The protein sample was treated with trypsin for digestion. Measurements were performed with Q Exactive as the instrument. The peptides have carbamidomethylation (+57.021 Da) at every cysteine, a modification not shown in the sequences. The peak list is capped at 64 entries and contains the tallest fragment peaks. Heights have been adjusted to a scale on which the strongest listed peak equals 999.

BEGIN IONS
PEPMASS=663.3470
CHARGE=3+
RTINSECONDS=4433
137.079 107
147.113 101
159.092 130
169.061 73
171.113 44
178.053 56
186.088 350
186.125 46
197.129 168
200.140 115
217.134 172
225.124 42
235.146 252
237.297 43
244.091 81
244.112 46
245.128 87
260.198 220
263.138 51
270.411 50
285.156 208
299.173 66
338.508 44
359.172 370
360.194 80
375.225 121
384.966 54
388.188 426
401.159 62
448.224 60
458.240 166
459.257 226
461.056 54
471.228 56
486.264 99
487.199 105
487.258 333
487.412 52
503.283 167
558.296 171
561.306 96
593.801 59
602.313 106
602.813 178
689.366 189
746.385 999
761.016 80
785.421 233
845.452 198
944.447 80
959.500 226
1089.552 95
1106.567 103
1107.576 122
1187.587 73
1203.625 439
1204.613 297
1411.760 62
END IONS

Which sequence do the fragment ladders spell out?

Converting the precursor at m/z 663.3470 (3+) to neutral mass gives 1987.019 Da.

In the y series, reading runs from the C-terminus and begins at water plus a proton (19.018):
y1 147.113: +128.095 = K
y2 260.198: +113.085 = L/I
y3 375.225: +115.027 = D
y4 503.283: +128.058 = Q
y5 689.366: +186.083 = W
y6 746.385: +57.019 = G
y7 845.452: +99.067 = V
y8 959.500: +114.048 = N
y9 1106.567: +147.067 = F
y10 1203.625: +97.058 = P
From: last y ion; to: whole peptide (MH+); difference: 784.40 = a gap, not read here

Beginning at a proton (1.007), read the b ions from the N-terminus:
b(n) 225.124: +224.117 = a gap, not read here
b(n) 388.188: +163.064 = Y
b(n) 487.258: +99.070 = V
b(n) 558.296: +71.038 = A
b(n) 785.421: +227.125 = tentatively A + R, or L/I + N, or Q + V, order unknown

Partial sequence: (224.117 Da)YVA(227.125 Da)PFNVGWQDLK. Read L as L or I.

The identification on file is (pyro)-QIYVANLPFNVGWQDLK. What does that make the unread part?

The gap of 224.117 is (pyro)-QI, calculated 224.116.
The gap of 227.125 is NL, calculated 227.127.
The whole peptide comes to 1987.020 Da, against 1987.019 measured.

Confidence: 99%
Peak assignments:
| m/z | ion |
|---|---|
| 147.11 | y1+ |
| 159.09 | immonium W |
| 171.11 | int VA |
| 186.09 | int AN |
| 197.13 | a2+ |
| 217.13 | int PF-CO |
| 225.12 | b2+ |
| 235.15 | int YV-CO |
| 245.13 | int PF |
| 260.20 | y2+ |
| 263.14 | int YV |
| 285.16 | int VAN |
| 299.17 | int ANL |
| 359.17 | int PFN |
| 360.19 | a3+ |
| 375.23 | y3+ |
| 388.19 | b3+ |
| 448.22 | int YVAN |
| 458.24 | int PFNV |
| 486.26 | y4-NH3+ |
| 487.20 | int GWQD |
| 487.26 | b4+ |
| 503.28 | y4+ |
| 558.30 | b5+ |
| 593.80 | y10-NH3++ |
| 602.31 | y10++ |
| 689.37 | y5+ |
| 746.39 | y6+ |
| 785.42 | b7+ |
| 845.45 | y7+ |
| 959.50 | y8+ |
| 1089.55 | y9-NH3+ |
| 1106.57 | y9+ |
| 1107.58 | y9+ 13C |
| 1203.63 | y10+ |